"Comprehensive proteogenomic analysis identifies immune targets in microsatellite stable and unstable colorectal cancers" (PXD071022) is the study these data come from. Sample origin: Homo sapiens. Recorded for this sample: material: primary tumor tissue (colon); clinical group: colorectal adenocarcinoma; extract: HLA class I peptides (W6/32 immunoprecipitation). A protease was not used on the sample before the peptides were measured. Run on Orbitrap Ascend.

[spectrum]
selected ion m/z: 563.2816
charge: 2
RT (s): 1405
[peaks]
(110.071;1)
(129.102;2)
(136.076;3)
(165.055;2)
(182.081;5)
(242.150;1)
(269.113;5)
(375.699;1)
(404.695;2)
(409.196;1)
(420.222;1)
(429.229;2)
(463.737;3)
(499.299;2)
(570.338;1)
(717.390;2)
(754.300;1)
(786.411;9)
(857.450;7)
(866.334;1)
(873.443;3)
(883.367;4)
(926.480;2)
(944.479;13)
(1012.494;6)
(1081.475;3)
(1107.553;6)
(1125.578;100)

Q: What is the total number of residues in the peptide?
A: Number of residues: 10.

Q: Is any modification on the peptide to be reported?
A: No, none to report.

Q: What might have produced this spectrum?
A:
- RKVDATDASY [0.99]

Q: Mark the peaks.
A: 182.08 [y1]; 269.11 [y2]; 499.30 [b4]; 570.34 [b5]; 786.41 [b7]; 857.45 [b8]; 429.23 [b8(2+)]; 944.48 [b9]; 420.22 [b8-H2O(2+)]; 926.48 [b9-H2O]; 463.74 [b9-H2O(2+)]; 136.08 [imm(Y)]

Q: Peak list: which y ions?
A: y1 and y2.